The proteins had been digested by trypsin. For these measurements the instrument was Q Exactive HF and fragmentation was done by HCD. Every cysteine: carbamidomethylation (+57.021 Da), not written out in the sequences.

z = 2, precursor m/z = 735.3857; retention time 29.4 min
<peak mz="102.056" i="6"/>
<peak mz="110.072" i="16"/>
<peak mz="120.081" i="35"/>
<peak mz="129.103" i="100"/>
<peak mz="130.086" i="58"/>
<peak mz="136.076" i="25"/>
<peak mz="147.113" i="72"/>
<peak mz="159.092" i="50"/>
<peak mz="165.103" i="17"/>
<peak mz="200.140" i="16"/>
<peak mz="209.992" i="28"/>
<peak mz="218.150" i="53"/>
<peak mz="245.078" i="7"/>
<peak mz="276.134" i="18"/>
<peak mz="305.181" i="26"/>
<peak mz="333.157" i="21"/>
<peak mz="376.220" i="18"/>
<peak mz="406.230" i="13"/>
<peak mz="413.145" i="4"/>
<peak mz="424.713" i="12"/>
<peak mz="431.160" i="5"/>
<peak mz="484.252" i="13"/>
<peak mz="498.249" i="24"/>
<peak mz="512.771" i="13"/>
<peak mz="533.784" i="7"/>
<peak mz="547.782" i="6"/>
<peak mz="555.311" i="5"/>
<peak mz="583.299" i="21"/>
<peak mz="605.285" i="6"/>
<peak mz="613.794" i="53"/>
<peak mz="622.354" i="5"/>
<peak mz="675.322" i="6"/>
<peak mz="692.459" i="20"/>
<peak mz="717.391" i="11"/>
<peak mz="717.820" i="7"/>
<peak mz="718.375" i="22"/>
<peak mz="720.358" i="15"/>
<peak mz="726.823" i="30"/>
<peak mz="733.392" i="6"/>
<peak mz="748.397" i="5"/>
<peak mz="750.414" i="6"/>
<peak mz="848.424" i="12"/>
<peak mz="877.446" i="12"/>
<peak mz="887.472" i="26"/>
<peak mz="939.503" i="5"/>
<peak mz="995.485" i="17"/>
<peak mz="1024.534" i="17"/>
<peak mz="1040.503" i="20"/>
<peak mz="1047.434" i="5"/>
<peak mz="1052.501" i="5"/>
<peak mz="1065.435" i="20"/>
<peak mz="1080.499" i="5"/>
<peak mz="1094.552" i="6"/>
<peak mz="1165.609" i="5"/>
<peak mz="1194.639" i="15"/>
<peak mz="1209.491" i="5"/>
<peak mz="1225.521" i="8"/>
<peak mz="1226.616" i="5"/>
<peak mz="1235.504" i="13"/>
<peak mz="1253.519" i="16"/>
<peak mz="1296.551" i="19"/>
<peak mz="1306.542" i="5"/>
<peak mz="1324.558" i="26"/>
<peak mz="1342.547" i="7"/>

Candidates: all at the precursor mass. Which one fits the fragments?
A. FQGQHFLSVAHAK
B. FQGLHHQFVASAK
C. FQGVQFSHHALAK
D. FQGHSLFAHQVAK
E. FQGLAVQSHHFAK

Answer: B (FQGLHHQFVASAK).

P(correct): 99%
Assignments:
* 129.103 = y1-H2O
* 147.113 = y1
* 130.086 = y1-NH3
* 218.150 = y2
* 120.081 = immonium F
* 305.181 = y3
* 887.472 = y8
* 498.249 = b8 2+
* 333.157 = b3
* 583.299 = b5
* 276.134 = b2
* 376.220 = y4
* 1024.534 = y9
* 995.485 = b8
* 110.072 = immonium H
* 200.140 = y2-H2O
* 720.358 = b6
* 1194.639 = y11
* 512.771 = y9 2+
* 848.424 = b7
* 424.713 = b7 2+
* 1094.552 = b9
* 750.414 = y7
* 547.782 = b9 2+
* 733.392 = y7-NH3
* 622.354 = y6